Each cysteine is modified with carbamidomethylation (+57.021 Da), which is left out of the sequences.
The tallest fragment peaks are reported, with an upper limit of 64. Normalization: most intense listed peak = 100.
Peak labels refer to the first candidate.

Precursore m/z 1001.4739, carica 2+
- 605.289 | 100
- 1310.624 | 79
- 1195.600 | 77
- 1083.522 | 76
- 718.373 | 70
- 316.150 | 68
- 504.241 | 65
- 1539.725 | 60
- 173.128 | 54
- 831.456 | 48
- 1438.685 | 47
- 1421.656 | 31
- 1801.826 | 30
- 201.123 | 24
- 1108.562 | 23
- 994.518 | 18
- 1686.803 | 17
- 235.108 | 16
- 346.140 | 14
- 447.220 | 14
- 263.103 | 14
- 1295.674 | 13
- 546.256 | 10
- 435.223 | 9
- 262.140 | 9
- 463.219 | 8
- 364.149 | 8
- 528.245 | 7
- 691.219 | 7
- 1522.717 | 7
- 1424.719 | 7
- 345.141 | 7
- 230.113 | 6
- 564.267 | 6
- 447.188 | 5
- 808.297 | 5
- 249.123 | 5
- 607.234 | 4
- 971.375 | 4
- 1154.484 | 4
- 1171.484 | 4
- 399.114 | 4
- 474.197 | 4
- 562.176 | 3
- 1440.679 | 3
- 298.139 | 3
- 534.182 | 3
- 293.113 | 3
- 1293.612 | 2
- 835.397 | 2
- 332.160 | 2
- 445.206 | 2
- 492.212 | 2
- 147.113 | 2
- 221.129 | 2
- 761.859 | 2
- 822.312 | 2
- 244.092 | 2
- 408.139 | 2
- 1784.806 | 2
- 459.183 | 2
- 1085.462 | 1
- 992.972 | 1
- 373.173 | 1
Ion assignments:
y1 +K 147.113
y2 +D 262.140
y4 +GQ 447.220
y5 +G 504.241
y6 +T 605.289
y7 +L 718.373
y8 +L 831.456
y9 +Y 994.518
y10 +N 1108.562
y11 +S 1195.600
y12 +D 1310.624
y13 +Q 1438.685
y14 +T 1539.725
y15 +F 1686.803
y16 +D 1801.826
b2 +TV 201.123
b3 +D 316.150
b4 +F 463.219
b5 +T 564.267
b10 1171.484
y3-17 373.173
y13-17 1421.656
y14-17(2+) 761.859
y15-17(2+) 835.397
y16-17 1784.806
b3-18 298.139
b4-18 445.206
b5-18 546.256
a2 173.128
a4 435.223
internal FT-28 221.129
internal TQ 230.113
internal DF-28 235.108
internal QD 244.092
internal FT 249.123
internal DF 263.103
internal TQD 345.141
internal DFT-18 346.140
internal DFT 364.149
internal DFTQ 492.212
Proposed peptides:
1. TVDFTQDSNYLLTGGQDK | 99%
Chemical formula: C86H132N22O33; Calculated mass: 2000.9327 Da; Precursor error: +0.3 ppm; Neutral mass: 2000.933 Da

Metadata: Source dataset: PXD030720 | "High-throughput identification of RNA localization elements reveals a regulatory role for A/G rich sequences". Organism: Mus musculus. Conditions of this sample: material: RNA pull-down eluate from differentiated neuronal cell lysate; extract: desthiobiotinylated RNA affinity purification. The proteins were cleaved with trypsin. Instrument of acquisition: Q Exactive HF. Note that fragments of known charge are reported as if singly charged.